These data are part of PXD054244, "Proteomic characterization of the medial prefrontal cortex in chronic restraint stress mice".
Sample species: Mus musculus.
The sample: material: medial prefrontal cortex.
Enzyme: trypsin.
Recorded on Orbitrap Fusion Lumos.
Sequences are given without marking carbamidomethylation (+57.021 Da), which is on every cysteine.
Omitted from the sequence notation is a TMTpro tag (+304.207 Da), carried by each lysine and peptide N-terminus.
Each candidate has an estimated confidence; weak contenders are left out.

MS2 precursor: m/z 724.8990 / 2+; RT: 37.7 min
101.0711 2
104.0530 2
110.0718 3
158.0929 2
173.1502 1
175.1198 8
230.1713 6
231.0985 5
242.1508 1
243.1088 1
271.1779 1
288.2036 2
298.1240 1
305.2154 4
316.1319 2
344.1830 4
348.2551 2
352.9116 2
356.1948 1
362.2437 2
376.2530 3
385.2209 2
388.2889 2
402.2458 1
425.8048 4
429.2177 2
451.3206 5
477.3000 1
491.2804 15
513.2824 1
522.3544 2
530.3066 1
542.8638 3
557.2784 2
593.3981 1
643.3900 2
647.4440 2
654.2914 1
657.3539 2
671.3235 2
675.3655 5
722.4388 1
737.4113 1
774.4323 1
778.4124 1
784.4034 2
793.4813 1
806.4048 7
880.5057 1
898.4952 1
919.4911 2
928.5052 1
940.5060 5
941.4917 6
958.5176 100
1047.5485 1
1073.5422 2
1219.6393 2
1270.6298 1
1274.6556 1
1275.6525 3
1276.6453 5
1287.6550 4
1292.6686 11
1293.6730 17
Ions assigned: 958.5176 (y8) | 491.2804 (b2) | 175.1198 (y1) | 806.4048 (b5) | 941.4917 (y8-NH3) | 940.5060 (y8-H2O) | 675.3655 (b4) | 305.2154 (whole tag) | 376.2530 (b1) | 557.2784 (internal PSMLQ) | 1073.5422 (y9) | 104.0530 (M immonium) | 288.2036 (y2) | 348.2551 (a1) | 429.2177 (internal PSML) | 657.3539 (b4-H2O) | 385.2209 (y3-NH3) | 158.0929 (y1-NH3) | 101.0711 (Q immonium) | 671.3235 (internal PSMLQN) | 919.4911 (b6) | 643.3900 (y5) | 316.1319 (internal PSM) | 778.4124 (a5) | 298.1240 (internal PSM-H2O) | 530.3066 (y4) | 1047.5485 (b7) | 242.1508 (internal LQ) | 513.2824 (y4-NH3) | 271.1779 (y2-NH3) | 356.1948 (internal LQN) | 402.2458 (y3) | 243.1088 (internal QN) | 774.4323 (y6)
ID: ADPSMLQNLR [99%]
Modifications: only the fixed ones | Formula: C55[13C]7H106N16[15N]2O19S | Error: +3.9 ppm | Bonds covered: 8 of 9 | From protein: Coiled-coil domain-containing protein 93 (Ccdc93, Q7TQK5) | Residues: 378-387 | Taxon: Mus musculus | Measured neutral mass: 1447.783 Da | Order not shown by the fragments: P3-S4